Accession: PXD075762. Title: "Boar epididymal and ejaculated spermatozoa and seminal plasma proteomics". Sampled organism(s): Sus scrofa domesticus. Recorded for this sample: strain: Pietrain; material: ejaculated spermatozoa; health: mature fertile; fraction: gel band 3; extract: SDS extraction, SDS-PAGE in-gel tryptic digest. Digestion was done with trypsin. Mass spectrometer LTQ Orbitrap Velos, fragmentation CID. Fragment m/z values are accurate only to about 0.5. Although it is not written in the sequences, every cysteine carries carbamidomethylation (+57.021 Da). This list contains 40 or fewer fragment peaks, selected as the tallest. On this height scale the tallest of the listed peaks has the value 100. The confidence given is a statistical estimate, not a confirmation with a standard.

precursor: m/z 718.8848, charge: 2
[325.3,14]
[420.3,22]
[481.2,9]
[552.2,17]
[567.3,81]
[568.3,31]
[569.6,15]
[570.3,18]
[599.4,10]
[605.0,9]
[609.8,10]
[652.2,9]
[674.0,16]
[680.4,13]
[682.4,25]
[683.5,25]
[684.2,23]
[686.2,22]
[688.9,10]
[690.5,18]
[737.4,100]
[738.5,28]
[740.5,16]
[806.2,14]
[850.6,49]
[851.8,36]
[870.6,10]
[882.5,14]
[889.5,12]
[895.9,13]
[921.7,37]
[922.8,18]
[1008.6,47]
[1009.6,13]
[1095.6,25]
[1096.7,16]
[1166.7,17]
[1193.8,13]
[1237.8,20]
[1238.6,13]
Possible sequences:
* QAAASSAIGLFCIK | confident, 99%
Mass error: +4.0 ppm
Matched intensity: 70%
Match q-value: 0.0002
Neutral mass: 1435.755 Da
Peaks accounted for:
325.3,b4-NH3
420.3,y3
567.3,y4
568.3,y4 isotope
570.3,b7-NH3
680.4,y5
682.4,b8-H2O
683.5,b8-NH3
737.4,y6
738.5,y6 isotope
740.5,b9-NH3
850.6,y7
870.6,b10
921.7,y8
922.8,y8 isotope
1008.6,y9
1009.6,y9 isotope
1095.6,y10
1096.7,y10 isotope
1166.7,y11
1237.8,y12
1238.6,y12 isotope